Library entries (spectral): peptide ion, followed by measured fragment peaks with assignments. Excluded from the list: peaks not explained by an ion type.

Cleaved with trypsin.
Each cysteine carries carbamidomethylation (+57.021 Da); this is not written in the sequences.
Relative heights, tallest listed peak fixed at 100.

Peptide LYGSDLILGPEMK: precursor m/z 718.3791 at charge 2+
129.102 9 y1-H2O
130.086 4 y1-NH3
136.076 100 imm. Y
147.113 9 y1
155.081 2 GP internal
221.092 4 YG internal
227.102 4 PE internal
227.175 2 LI internal
242.078 1 GSD-H2O internal
249.160 78 a2
260.089 2 GSD internal
277.155 18 b2
278.154 14 y2
284.124 8 GPE internal
316.154 2 SDL internal
334.176 5 b3
342.203 2 DLI internal
358.140 2 PEM internal
373.173 8 GSDL internal
397.206 4 LGPE internal
415.164 2 GPEM internal
423.150 6 YGSD internal
504.248 21 y4
508.237 4 a5
518.221 4 b5-H2O
536.233 4 b5
561.270 47 y5
621.325 4 a6
631.307 2 b6-H2O
649.314 4 b6
674.354 39 y6
744.393 1 b7-H2O
787.438 15 y7
900.520 7 y8
1015.545 5 y9
1141.581 2 y11-H2O
1142.601 1 y11-H2O iso1
1159.605 37 y11
Confidence: almost certain

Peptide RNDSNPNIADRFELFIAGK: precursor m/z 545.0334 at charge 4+
184.108 3 NP-CO internal
186.124 13 y2-H2O
187.107 2 y2-NH3
204.134 41 y2
212.103 28 NP internal
271.150 9 b2
275.171 43 y3
386.178 33 b3
388.255 11 y4
455.199 12 b4-H2O
473.210 23 b4
490.238 13 ADRF internal
535.325 7 y5
559.261 17 a5
569.242 3 b5-H2O
570.227 18 b5-NH3
587.252 100 b5
648.406 3 y6
684.304 2 b6
781.321 4 b7-NH3
798.343 15 b7
Confidence: almost certain